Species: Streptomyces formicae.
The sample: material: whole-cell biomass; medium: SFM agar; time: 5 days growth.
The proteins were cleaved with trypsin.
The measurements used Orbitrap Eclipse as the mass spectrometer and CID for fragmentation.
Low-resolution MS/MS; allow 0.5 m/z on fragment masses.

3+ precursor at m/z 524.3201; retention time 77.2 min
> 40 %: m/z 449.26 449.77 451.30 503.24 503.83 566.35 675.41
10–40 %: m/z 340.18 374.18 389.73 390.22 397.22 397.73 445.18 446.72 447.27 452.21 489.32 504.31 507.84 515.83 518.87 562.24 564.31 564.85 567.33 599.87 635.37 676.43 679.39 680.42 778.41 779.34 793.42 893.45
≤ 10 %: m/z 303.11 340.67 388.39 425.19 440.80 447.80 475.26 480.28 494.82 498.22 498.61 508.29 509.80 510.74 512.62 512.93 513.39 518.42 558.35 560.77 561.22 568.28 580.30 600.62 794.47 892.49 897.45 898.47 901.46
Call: [+304.2071]-FQVVNLDK[+304.2071]
ID confidence: near certain, 99%
Elemental formula: C60[13C]14H121N13[15N]4O19
Calculated mass: 1569.9376 Da
Error: +0.6 ppm
Intensity explained: 32%
Cleavages seen: 4 of 7
Observed mass: 1569.938 Da
Peptide ends: one end was not made by the enzyme
Peaks accounted for:
y1	451.30
y2	566.35
y4	793.42
y4^2	397.22
b2	580.30
b4	778.41
b4^2	389.73
b6^2	503.24
b2-H2O	562.24
y3^2 or b3^2	340.18
y5^2 or b5^2	446.72
y3 or b3	679.39
precursor-H2O^3	518.42
y2 isotope	567.33